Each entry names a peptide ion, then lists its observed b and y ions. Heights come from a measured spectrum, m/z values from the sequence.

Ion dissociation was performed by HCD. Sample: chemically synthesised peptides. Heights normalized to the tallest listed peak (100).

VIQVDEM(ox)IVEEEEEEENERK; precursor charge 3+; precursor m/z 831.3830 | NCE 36
```
mz=147.113 rel_int=18 ion=y1+
mz=213.160 rel_int=68 ion=b2+
mz=303.214 rel_int=27 ion=y2+
mz=341.218 rel_int=65 ion=b3+
mz=432.257 rel_int=9 ion=y3+
mz=546.299 rel_int=32 ion=y4+
mz=660.781 rel_int=16 ion=y10++
mz=675.342 rel_int=40 ion=y5+
mz=725.302 rel_int=19 ion=y11++
mz=774.837 rel_int=33 ion=y12++
mz=804.385 rel_int=56 ion=y6+
mz=933.427 rel_int=54 ion=y7+
mz=1062.470 rel_int=67 ion=y8+
mz=1076.465 rel_int=7 ion=y17++
mz=1173.518 rel_int=9 ion=b19++
mz=1191.512 rel_int=73 ion=y9+
mz=1320.555 rel_int=66 ion=y10+
mz=1449.598 rel_int=100 ion=y11+
mz=1548.666 rel_int=70 ion=y12+
mz=1661.750 rel_int=8 ion=y13+
```

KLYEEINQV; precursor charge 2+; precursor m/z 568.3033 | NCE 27
```
mz=118.086 rel_int=17 ion=y1+
mz=242.186 rel_int=11 ion=b2+
mz=246.145 rel_int=19 ion=y2+
mz=332.171 rel_int=2 ion=b5++
mz=360.188 rel_int=16 ion=y3+
mz=388.713 rel_int=5 ion=b6++
mz=405.250 rel_int=19 ion=b3+
mz=445.735 rel_int=19 ion=b7++
mz=473.272 rel_int=4 ion=y4+
mz=509.764 rel_int=28 ion=b8++
mz=534.292 rel_int=18 ion=b4+
mz=602.314 rel_int=2 ion=y5+
mz=663.335 rel_int=72 ion=b5+
mz=776.419 rel_int=100 ion=b6+
mz=890.462 rel_int=65 ion=b7+
mz=894.420 rel_int=1 ion=y7+
mz=1018.520 rel_int=39 ion=b8+
```

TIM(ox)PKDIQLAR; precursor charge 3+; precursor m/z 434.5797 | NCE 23
```
mz=175.119 rel_int=2 ion=y1+
mz=215.139 rel_int=13 ion=b2+
mz=246.156 rel_int=3 ion=y2+
mz=359.240 rel_int=8 ion=y3+
mz=362.174 rel_int=4 ion=b3+
mz=422.256 rel_int=4 ion=y7++
mz=470.782 rel_int=31 ion=y8++
mz=472.250 rel_int=1 ion=b8++
mz=487.299 rel_int=5 ion=y4+
mz=544.300 rel_int=100 ion=y9++
mz=600.383 rel_int=2 ion=y5+
mz=600.842 rel_int=5 ion=y10++
mz=702.349 rel_int=2 ion=b6+
mz=715.410 rel_int=4 ion=y6+
mz=843.505 rel_int=1 ion=y7+
```

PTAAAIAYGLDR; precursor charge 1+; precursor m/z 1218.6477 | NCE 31
```
mz=175.119 rel_int=100 ion=y1+
mz=270.145 rel_int=8 ion=b3+
mz=341.182 rel_int=21 ion=b4+
mz=412.219 rel_int=51 ion=b5+
mz=460.251 rel_int=15 ion=y4+
mz=525.303 rel_int=29 ion=b6+
mz=596.340 rel_int=34 ion=b7+
mz=694.352 rel_int=10 ion=y6+
mz=759.404 rel_int=16 ion=b8+
mz=1044.536 rel_int=34 ion=b11+
```